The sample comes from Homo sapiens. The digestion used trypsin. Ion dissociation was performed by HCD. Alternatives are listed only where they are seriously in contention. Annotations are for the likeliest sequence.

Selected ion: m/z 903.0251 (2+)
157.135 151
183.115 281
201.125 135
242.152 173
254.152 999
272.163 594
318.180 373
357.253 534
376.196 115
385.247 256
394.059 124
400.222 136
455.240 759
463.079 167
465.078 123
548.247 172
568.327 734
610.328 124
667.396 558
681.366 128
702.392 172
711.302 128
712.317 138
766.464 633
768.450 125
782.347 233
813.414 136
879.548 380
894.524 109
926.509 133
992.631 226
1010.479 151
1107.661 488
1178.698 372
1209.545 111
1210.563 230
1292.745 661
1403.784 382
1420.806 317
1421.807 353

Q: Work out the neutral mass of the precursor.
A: 1804.036 Da, the result of (m/z minus 1.00728) times 2.

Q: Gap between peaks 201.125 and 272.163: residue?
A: The gap amounts to 71.038; the matching residue is alanine (A) at residue mass 71.037.

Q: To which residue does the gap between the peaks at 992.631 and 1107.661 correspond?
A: A gap of 115.030 fits aspartate (D), residue mass 115.027.

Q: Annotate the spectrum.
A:
254.152: b3-H2O
455.240: y4
568.327: y5
1292.745: y12
766.464: y7
272.163: b3
667.396: y6
357.253: a4
1107.661: y10
1403.784: y13-NH3
879.548: y8
318.180: y3
1178.698: y11
1421.807: y13+i
1420.806: y13
183.115: b2-H2O
385.247: b4
992.631: y9
242.152: int. IQ
702.392: y13-NH3^2
400.222: int. SAIQ
813.414: b8
201.125: b2
926.509: b9
681.366: b7-NH3
610.328: b6-NH3

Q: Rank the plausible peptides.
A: LSAIQNADLIVVLHNGK
Probability correct: 99%

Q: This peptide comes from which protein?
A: ATP-binding cassette sub-family B member 5 (ABCB5, Q2M3G0), residues 1214 to 1230.

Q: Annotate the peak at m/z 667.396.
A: m/z 667.396 is identified as y6, representing the last 6 residues (VLHNGK), charge 1+.

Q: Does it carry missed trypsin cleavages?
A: Zero missed sites.